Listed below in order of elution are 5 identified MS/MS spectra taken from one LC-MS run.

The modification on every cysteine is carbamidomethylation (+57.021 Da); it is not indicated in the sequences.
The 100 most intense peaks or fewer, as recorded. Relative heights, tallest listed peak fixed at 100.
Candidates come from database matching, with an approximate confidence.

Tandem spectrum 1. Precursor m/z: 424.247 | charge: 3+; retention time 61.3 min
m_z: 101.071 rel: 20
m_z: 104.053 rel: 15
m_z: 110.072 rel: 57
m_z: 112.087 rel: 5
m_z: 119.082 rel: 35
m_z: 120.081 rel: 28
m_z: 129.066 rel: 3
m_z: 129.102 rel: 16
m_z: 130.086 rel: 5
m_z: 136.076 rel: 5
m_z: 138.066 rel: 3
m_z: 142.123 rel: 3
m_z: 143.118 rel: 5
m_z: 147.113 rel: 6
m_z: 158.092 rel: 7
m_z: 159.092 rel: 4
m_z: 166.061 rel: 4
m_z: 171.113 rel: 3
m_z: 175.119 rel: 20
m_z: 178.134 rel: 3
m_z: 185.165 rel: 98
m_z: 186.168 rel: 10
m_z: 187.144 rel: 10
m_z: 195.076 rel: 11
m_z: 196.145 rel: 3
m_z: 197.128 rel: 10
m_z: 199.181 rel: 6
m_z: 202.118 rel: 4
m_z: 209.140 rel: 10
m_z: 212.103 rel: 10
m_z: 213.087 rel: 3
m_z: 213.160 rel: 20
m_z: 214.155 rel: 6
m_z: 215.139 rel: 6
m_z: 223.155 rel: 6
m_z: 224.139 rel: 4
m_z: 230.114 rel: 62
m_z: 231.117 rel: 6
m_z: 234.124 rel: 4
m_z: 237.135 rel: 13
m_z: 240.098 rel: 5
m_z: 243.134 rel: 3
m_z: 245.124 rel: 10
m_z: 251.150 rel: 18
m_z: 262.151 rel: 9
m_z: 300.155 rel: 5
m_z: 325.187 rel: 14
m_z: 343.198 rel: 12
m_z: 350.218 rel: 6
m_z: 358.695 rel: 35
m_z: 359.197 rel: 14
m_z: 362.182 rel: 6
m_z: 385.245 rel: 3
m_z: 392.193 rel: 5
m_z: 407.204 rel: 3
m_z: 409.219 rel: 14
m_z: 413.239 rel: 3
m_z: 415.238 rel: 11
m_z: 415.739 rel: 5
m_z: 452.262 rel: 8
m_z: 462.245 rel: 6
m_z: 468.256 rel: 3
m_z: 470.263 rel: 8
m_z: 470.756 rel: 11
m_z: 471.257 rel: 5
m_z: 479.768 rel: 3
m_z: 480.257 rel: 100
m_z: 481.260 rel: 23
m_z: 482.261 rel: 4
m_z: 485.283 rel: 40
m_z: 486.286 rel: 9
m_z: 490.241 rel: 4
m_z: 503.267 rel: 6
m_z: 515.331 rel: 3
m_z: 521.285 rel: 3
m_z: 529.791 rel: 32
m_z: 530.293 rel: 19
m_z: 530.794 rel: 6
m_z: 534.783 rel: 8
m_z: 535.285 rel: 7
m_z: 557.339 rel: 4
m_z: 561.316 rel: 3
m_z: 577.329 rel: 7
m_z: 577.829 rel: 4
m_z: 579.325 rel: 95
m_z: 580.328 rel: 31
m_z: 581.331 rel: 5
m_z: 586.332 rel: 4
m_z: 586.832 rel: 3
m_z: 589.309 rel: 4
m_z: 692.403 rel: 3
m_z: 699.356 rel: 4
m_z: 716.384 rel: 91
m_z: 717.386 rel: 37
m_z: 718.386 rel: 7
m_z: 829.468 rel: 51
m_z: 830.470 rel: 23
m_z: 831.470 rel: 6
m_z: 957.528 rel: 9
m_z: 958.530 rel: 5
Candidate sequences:
1) VLTQLHVAFSR (0.99)
Modifications: none
Chemical formula: C58H95N17O15
Observed mass: 1269.719 Da
Peaks accounted for: 480.257: y4; 185.165: a2; 579.325: y5; 716.384: y6; 230.114: internal TQ; 110.072: imm. H; 829.468: y7; 717.386: y6 isotope; 358.695: y6(2+); 529.791: y9(2+); 580.328: y5 isotope; 120.081: imm. F; 830.470: y7 isotope; 481.260: y4 isotope; 175.119: y1; 101.071: imm. Q; 213.160: b2; 530.293: y9(2+) isotope; 251.150: internal LH; 325.187: internal LTQ-H2O; 409.219: y3; 359.197: y6(2+) isotope; 237.135: internal HV; 343.198: internal LTQ; 415.238: y7(2+); 470.756: y8-NH3(2+); 187.144: internal LT-CO; 186.168: a2 isotope; 209.140: internal HV-CO; 245.124: y2-NH3; 197.128: internal LT-H2O; 212.103: internal TQ-H2O; 262.151: y2; 957.528: y8; 470.263: y8-H2O(2+); 718.386: y6 2nd isotope; 577.329: y10-H2O(2+); 158.092: y1-NH3; 223.155: internal LH-CO; 215.139: internal LT; 231.117: internal TQ isotope; 831.470: y7 2nd isotope; 350.218: internal LHV; 462.245: y4-H2O; 530.794: y9(2+) 2nd isotope; 958.530: y8 isotope; 112.087: imm. R-NH3; 143.118: internal VA-CO; 581.331: y5 2nd isotope; 471.257: y8-NH3(2+) isotope; 415.739: y7(2+) isotope; 392.193: y3-NH3; 586.332: y10(2+); 577.829: y10-H2O(2+) isotope; 482.261: y4 2nd isotope; 699.356: y6-NH3; 202.118: internal TQ-CO; 561.316: y5-H2O; 171.113: internal VA; 692.403: b6; 586.832: y10(2+) isotope

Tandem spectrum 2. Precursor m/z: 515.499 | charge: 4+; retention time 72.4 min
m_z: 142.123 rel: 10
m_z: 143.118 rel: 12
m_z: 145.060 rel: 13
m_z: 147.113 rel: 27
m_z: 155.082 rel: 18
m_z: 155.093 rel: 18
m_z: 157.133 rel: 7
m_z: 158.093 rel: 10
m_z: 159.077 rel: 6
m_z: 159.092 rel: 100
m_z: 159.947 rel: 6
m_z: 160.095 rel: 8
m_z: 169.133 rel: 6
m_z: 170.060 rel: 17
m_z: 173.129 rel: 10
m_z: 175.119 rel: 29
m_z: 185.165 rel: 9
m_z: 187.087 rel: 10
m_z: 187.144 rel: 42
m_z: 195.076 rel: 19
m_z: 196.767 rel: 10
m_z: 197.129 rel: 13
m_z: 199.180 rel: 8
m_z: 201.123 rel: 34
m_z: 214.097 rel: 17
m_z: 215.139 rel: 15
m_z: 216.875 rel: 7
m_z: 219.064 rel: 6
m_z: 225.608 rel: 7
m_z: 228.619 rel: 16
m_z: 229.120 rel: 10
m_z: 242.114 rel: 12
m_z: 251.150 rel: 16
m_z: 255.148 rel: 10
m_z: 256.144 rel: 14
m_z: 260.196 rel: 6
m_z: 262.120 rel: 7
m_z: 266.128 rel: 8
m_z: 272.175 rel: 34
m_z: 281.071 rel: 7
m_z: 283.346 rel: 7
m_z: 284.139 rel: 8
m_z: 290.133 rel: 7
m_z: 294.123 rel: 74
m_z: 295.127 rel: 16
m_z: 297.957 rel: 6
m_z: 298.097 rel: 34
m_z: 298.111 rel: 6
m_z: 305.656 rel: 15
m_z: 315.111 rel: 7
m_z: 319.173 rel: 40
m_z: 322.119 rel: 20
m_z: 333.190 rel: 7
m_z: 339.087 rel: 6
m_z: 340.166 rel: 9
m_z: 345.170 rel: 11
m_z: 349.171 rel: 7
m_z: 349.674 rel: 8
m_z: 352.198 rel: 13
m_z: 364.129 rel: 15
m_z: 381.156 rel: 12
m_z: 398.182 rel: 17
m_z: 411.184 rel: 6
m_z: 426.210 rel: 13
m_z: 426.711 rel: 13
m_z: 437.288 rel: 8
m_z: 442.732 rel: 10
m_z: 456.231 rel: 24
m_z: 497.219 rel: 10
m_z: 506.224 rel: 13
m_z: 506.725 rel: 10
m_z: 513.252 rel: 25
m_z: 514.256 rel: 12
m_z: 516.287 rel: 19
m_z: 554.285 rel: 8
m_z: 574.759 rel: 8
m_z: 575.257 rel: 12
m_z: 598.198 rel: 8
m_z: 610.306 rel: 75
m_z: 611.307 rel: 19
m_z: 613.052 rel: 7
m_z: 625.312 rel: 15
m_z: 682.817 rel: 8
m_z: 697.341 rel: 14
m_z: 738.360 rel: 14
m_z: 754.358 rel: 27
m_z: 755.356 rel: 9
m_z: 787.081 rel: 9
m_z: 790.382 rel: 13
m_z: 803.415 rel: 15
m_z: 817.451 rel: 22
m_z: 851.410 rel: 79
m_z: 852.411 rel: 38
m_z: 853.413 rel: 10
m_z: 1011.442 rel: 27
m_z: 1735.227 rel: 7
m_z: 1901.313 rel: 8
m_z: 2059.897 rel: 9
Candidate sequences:
1) NPWWITIHCPGSPGHGSR (0.99)
Modifications: only the fixed ones
Chemical formula: C92H131N29O24S
Protein: N-acyl-aliphatic-L-amino acid amidohydrolase (LOC127372257, A0A8C4HKW9)
Residues: 253-270
Observed mass: 2057.967 Da
Peaks accounted for: 159.092: imm. W; 851.410: y9; 610.306: y6; 187.144: internal IT-CO; 319.173: y3; 852.411: y9 isotope; 298.097: internal HC; 175.119: y1; 754.358: y8; 1011.442: y10; 513.252: y5; 456.231: y4; 611.307: y6 isotope; 195.076: b2-NH3; 155.082: internal PG; 398.182: b3; 228.619: y4(2+); 251.150: internal IH; 215.139: internal IT; 305.656: y6(2+); 738.360: y14(2+); 256.144: internal PW-CO; 697.341: b5; 352.198: internal TIH; 506.224: y10(2+); 426.711: y9(2+) isotope; 426.210: y9(2+); 145.060: internal GS; 197.129: internal IT-H2O; 242.114: internal PGS; 381.156: b3-NH3; 514.256: y5 isotope; 497.219: y10-H2O(2+); 853.413: y9 2nd isotope; 158.093: y1-NH3; 506.725: y10(2+) isotope; 229.120: y4(2+) isotope; 340.166: y7-H2O(2+); 755.356: y8 isotope; 160.095: imm. W isotope; 284.139: internal PW; 574.759: y11(2+); 315.111: internal CPG; 349.171: y7(2+); 411.184: internal IHC

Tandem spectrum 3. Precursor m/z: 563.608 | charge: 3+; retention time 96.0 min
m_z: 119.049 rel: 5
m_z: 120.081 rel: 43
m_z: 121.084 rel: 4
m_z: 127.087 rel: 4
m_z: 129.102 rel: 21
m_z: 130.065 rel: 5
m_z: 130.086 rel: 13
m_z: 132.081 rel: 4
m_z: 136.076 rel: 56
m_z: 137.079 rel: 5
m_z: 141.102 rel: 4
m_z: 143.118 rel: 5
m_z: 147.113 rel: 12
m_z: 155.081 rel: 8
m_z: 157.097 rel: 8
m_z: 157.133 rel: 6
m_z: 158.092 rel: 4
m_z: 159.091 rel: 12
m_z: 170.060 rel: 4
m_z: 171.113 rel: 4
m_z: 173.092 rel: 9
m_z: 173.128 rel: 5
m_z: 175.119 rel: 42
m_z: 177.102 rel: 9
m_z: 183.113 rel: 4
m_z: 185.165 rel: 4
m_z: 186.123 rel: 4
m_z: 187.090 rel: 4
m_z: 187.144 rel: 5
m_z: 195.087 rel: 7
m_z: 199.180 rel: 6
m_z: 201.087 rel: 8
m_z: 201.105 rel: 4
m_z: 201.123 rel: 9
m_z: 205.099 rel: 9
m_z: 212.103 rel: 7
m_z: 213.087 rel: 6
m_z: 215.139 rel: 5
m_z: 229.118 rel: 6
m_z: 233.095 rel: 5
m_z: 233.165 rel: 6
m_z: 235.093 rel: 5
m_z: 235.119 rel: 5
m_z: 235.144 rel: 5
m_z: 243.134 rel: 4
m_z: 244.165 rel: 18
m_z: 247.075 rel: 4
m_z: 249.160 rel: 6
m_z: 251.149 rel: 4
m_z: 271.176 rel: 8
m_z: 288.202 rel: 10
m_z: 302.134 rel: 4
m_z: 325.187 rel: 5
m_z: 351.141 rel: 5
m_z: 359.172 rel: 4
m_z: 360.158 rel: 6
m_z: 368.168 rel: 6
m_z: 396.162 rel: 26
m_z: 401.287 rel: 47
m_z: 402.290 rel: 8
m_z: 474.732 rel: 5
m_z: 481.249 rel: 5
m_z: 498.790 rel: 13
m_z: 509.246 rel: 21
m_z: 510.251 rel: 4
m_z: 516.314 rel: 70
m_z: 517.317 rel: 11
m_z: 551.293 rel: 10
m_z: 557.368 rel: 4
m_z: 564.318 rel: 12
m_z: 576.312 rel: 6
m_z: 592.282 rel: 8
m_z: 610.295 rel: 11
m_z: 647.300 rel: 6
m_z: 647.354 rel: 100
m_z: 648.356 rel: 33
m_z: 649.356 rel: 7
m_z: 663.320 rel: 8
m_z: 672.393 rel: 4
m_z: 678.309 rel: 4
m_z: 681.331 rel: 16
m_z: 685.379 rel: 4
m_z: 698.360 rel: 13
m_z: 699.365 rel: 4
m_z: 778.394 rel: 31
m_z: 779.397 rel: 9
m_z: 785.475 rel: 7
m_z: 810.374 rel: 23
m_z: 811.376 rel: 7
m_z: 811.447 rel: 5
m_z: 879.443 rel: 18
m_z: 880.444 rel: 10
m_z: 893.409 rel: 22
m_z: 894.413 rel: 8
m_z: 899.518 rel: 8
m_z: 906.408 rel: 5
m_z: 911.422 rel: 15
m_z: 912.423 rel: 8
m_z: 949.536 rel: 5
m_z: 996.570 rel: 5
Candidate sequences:
1) SNGHITAETMMDILR (0.99)
Modifications: none
Chemical formula: C69H117N21O24S2
Protein: Secernin 3 (scrn3, A0A8C4IXU8)
Residues: 249-263
Observed mass: 1687.802 Da
Peaks accounted for: 647.354: y5; 516.314: y4; 401.287: y3; 175.119: y1; 648.356: y5 isotope; 778.394: y6; 396.162: b4; 810.374: b8; 893.409: b9-H2O; 509.246: b5; 879.443: y7; 681.331: b7; 911.422: b9; 517.317: y4 isotope; 610.295: b6; 880.444: y7 isotope; 288.202: y2; 201.123: internal DI-CO; 173.092: internal TA; 205.099: internal TM-CO; 779.397: y6 isotope; 201.087: internal AE; 894.413: b9-H2O isotope; 663.320: b7-H2O; 912.423: b9 isotope; 402.290: y3 isotope; 592.282: b6-H2O; 155.081: internal TA-H2O; 271.176: y2-NH3; 649.356: y5 2nd isotope; 811.376: b8 isotope; 195.087: internal GH; 368.168: a4; 360.158: internal MDI; 229.118: internal DI; 233.095: internal TM; 215.139: internal IT; 481.249: a5; 187.144: internal IT-CO; 247.075: internal MD; 302.134: internal TAE; 510.251: b5 isotope; 158.092: y1-NH3; 251.149: internal HI

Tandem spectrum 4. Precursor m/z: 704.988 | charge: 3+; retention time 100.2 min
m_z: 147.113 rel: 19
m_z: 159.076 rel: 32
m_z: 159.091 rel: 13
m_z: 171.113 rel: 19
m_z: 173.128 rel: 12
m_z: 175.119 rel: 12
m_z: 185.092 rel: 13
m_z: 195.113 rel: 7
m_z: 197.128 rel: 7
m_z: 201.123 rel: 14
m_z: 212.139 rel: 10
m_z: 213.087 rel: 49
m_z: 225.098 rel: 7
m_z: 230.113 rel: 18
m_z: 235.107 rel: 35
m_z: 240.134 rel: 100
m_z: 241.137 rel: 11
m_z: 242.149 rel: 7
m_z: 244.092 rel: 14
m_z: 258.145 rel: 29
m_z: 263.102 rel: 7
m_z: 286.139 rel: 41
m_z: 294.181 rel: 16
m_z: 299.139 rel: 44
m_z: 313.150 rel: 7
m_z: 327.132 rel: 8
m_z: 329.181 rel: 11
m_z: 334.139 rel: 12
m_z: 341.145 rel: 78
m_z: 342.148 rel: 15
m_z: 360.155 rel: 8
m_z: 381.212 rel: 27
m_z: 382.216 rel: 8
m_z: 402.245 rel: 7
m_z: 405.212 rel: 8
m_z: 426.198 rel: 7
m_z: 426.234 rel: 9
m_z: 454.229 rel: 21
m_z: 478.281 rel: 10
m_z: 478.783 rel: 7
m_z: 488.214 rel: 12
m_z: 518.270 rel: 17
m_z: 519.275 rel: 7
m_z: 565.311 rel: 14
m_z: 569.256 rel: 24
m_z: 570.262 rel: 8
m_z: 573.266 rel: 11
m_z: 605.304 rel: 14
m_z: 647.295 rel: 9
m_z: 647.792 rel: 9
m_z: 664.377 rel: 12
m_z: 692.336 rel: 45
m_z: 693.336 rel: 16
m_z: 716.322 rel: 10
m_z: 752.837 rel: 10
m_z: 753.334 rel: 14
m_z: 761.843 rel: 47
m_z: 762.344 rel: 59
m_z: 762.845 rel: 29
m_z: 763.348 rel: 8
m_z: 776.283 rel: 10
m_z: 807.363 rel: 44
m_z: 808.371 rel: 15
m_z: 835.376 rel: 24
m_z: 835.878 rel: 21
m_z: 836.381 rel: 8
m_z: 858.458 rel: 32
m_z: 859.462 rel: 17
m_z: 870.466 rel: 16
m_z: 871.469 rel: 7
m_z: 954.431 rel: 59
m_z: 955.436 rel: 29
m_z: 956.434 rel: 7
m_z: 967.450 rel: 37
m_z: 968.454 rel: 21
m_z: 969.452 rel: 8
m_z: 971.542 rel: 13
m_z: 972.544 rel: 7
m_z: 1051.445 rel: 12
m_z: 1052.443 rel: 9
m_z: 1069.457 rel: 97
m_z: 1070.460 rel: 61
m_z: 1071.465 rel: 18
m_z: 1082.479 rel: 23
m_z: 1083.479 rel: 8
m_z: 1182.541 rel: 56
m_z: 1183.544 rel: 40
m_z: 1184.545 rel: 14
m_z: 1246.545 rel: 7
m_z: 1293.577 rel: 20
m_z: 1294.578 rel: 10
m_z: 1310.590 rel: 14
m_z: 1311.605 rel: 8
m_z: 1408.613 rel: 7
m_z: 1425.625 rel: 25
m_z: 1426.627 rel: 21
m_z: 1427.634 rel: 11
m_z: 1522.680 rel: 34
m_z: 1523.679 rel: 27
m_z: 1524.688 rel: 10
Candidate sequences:
1) GTVADFPDQLDFDSSHSFK (0.99)
Modifications: none
Chemical formula: C94H133N23O33
Protein: Arsenite methyltransferase (zgc:153372, A0A8C4E4D1)
Residues: 277-295
Observed mass: 2111.942 Da
Peaks accounted for: 240.134: b3-H2O; 1069.457: y9; 341.145: internal PDQ; 1070.460: y9 isotope; 762.344: y13(2+) isotope; 954.431: y8; 1182.541: y10; 213.087: internal PD; 761.843: y13(2+); 692.336: y6; 807.363: y7; 286.139: internal VAD; 1183.544: y10 isotope; 235.107: internal SF; 1522.680: y13; 159.076: b2; 762.845: y13(2+) 2nd isotope; 955.436: y8 isotope; 258.145: b3; 381.212: y3; 1523.679: y13 isotope; 1425.625: y12; 569.256: internal PDQLD; 835.376: y14(2+); 835.878: y14(2+) isotope; 454.229: internal PDQL; 1426.627: y12 isotope; 1293.577: y11-NH3; 147.113: y1; 171.113: internal VA; 1071.465: y9 2nd isotope; 518.270: y4; 693.336: y6 isotope; 294.181: y2; 808.371: y7 isotope; 342.148: internal PDQ isotope; 1310.590: y11; 753.334: y13-NH3(2+); 244.092: internal DQ; 605.304: y5; 201.123: internal TV; 1184.545: y10 2nd isotope; 185.092: internal PD-CO; 173.128: internal TV-CO; 1051.445: y9-H2O; 488.214: internal FPDQ; 334.139: internal ADF; 573.266: b6-H2O; 1427.634: y12 2nd isotope; 241.137: b3-H2O isotope; 329.181: b4; 1294.578: y11-NH3 isotope; 752.837: y13-H2O(2+); 1524.688: y13 2nd isotope; 716.322: internal PDQLDF; 647.295: y11-NH3(2+); 647.792: y11-NH3(2+) isotope; 1052.443: y9-H2O isotope; 360.155: internal DFP; 570.262: internal PDQLD isotope; 382.216: y3 isotope; 763.348: y13(2+) 3rd isotope; 836.381: y14(2+) 2nd isotope; 263.102: internal DF; 225.098: internal SH; 242.149: internal QL; 956.434: y8 2nd isotope; 1408.613: y12-NH3; 519.275: y4 isotope; 426.198: b5-H2O

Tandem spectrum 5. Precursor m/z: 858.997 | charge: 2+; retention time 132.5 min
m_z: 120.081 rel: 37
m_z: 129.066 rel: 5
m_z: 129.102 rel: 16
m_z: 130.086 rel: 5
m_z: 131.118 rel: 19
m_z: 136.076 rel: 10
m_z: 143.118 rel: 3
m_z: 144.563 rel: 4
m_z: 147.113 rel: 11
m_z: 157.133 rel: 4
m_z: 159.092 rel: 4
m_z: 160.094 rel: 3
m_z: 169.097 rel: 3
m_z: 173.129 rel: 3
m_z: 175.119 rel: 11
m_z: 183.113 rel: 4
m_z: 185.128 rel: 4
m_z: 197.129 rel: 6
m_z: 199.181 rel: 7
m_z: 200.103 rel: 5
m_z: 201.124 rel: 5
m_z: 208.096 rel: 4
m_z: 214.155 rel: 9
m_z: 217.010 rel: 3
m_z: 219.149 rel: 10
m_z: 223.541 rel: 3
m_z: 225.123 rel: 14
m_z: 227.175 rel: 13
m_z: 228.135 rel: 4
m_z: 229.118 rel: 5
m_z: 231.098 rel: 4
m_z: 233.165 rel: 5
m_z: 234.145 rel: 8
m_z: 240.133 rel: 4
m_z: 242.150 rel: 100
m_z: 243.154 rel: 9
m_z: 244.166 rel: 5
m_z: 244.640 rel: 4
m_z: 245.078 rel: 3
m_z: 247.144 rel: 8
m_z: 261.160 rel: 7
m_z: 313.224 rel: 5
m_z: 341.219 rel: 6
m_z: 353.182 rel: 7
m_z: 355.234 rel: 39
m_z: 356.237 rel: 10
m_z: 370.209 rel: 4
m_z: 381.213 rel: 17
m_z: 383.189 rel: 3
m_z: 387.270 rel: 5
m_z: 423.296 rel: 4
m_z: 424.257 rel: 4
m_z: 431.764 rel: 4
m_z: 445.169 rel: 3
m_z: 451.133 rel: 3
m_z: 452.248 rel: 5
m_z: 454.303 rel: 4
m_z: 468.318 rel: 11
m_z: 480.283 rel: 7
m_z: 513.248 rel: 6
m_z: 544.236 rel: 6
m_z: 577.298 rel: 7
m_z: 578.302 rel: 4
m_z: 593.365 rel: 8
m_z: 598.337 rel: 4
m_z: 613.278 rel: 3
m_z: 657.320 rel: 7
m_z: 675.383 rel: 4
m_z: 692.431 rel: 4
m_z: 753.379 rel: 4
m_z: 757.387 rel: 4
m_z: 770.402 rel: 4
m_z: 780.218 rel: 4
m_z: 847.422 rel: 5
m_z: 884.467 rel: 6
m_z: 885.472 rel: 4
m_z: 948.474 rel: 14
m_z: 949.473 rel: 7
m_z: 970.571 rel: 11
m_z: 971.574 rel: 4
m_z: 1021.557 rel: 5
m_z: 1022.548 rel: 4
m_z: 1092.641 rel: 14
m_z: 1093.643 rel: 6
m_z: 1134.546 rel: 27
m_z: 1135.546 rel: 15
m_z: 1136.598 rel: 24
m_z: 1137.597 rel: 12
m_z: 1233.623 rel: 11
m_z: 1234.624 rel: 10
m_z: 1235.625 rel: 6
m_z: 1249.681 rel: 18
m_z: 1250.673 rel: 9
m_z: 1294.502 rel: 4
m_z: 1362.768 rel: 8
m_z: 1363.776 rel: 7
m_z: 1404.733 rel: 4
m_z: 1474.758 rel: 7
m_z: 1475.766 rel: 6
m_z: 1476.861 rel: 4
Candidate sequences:
1) IQLLIDSNQVLVFSK (0.99)
Modifications: none
Chemical formula: C79H133N19O23
Observed mass: 1715.979 Da
Peaks accounted for: 242.150: b2; 355.234: b3; 120.081: imm. F; 1136.598: y10; 1249.681: y11; 381.213: y3; 129.102: y1-H2O; 225.123: b2-NH3; 227.175: internal LL; 1137.597: y10 isotope; 468.318: b4; 147.113: y1; 219.149: internal VF-CO; 356.237: b3 isotope; 214.155: a2; 243.154: b2 isotope; 593.365: y5; 247.144: internal VF; 234.145: y2; 1362.768: y12; 199.181: internal LL-CO; 1363.776: y12 isotope; 480.283: y4; 341.219: internal QVL; 201.124: internal ID-CO; 130.086: y1-NH3; 229.118: internal ID; 1021.557: y9; 228.135: internal QV; 692.431: y6; 445.169: internal DSNQ

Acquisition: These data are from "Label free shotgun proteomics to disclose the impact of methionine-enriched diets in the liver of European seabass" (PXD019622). The sample material stems from Dicentrarchus labrax. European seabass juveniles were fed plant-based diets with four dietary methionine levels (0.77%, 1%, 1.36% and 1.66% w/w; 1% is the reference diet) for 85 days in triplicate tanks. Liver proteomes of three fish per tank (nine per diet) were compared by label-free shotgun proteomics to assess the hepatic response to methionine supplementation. For digestion, trypsin was used. The peptides were measured on Q Exactive.